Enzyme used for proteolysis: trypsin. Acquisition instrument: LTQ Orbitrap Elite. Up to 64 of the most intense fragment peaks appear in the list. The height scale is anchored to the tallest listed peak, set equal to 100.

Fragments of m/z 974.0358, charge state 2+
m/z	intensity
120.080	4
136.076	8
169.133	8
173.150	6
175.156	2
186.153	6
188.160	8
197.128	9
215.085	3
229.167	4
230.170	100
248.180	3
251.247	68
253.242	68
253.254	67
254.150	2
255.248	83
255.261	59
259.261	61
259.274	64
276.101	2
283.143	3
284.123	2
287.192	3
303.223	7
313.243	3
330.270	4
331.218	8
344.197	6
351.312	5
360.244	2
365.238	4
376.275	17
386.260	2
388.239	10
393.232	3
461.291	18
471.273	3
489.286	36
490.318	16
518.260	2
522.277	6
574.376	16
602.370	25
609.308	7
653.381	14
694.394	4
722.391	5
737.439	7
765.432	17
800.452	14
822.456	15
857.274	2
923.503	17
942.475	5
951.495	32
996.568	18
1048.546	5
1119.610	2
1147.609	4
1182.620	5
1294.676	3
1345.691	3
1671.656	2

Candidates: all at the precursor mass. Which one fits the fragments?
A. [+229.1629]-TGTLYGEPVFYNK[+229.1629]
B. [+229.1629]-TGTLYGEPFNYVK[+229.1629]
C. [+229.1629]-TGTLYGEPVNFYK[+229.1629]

Choice A ([+229.1629]-TGTLYGEPVFYNK[+229.1629]).

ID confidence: near certain
Peak assignments: y1 +K[+229.1629] (376.28) | y2 +N (490.32) | y3 +Y (653.38) | y4 +F (800.45) | y6 +PV (996.57) | y9 +YGE (1345.69) | b1 +[+229.1629]-T (331.22) | b2 +G (388.24) | b3 +T (489.29) | b4 +L (602.37) | b5 +Y (765.43) | b6 +G (822.46) | b7 +E (951.50) | b8 +P (1048.55) | b9 +V (1147.61) | b10 +F (1294.68) | b3-H2O (471.27) | a1 (303.22) | a2 (360.24) | a3 (461.29) | a4 (574.38) | a5 (737.44) | a7 (923.50) | internal GEP (284.12) | internal PVF (344.20) | immonium F (120.08) | immonium Y (136.08) | whole tag (230.17)